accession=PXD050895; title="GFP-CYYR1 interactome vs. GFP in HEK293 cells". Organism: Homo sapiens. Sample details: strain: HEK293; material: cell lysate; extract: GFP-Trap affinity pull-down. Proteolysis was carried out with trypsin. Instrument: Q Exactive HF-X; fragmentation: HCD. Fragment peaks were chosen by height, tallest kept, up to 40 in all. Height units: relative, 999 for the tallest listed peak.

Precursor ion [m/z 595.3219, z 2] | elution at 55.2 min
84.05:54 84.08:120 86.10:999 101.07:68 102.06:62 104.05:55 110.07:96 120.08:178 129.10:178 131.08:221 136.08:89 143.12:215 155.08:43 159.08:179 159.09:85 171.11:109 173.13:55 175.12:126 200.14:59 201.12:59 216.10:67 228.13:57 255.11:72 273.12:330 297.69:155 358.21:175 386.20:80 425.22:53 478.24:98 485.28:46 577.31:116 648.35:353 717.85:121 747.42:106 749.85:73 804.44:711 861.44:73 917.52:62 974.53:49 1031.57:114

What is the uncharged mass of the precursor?
Take the m/z, subtract 1.00728, multiply what remains by 2, and you get 1188.629 Da.

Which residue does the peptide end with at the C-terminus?
Arginine, i.e. R.

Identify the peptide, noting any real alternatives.
SAGGIGVAVSCIR (almost certain, 99%)

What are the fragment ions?
175.12 -> y1, 478.24 -> y4, 577.31 -> y5, 648.35 -> y6, 747.42 -> y7, 804.44 -> y8, 917.52 -> y9, 974.53 -> y10, 1031.57 -> y11, 159.08 -> b2, 216.10 -> b3, 273.12 -> b4, 386.20 -> b5, 255.11 -> b4-H2O, 425.22 -> b6-H2O, 131.08 -> a2, 358.21 -> a5, 143.12 -> int(GI-CO), 171.11 -> int(GI), 228.13 -> int(GGI), 86.10 -> imm. L/I